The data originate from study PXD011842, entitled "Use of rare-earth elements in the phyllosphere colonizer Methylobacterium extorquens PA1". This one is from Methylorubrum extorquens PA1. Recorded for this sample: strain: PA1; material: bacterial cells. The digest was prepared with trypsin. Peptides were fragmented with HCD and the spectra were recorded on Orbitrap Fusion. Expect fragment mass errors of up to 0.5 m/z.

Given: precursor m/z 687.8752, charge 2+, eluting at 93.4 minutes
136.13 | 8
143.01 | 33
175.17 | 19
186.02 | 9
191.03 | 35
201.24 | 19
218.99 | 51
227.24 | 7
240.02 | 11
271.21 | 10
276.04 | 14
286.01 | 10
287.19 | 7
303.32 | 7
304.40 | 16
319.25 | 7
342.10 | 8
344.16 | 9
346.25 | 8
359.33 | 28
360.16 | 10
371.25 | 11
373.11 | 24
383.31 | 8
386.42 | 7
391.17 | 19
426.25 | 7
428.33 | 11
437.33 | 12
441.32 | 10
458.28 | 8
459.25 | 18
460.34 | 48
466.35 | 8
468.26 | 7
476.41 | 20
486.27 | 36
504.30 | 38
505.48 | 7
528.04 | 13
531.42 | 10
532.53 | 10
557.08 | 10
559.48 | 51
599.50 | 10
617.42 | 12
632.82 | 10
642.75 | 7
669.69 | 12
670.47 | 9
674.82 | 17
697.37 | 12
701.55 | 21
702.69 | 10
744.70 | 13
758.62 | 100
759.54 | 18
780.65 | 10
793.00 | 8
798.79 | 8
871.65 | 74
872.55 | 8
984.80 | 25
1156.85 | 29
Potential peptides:
#1 SMGDLLAQVTALR (confidence 99%)
Explained intensity: 59%
Bonds covered: 9 of 12
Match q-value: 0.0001
Protein: Sel1 domain protein repeat-containing protein (TK0001_2485, A0A2N9ANZ4)
Protein's organism: Methylorubrum extorquens
Precursor neutral mass: 1373.736 Da
Order taken from the database: S1-M2, A7-Q8, A11-L12
Matched peaks:
ion	m/z
y7	758.62
y8	871.65
b2	218.99
y5	559.48
y4	460.34
b5	504.30
b5-H2O	486.27
a2	191.03
y11	1156.85
y3	359.33
y9	984.80
b4-H2O	373.11
y1	175.17
b4	391.17
b2-H2O	201.24
y7 isotope	759.54
b3	276.04
b6	617.42
y3 isotope	360.16
y8 isotope	872.55
b5 isotope	505.48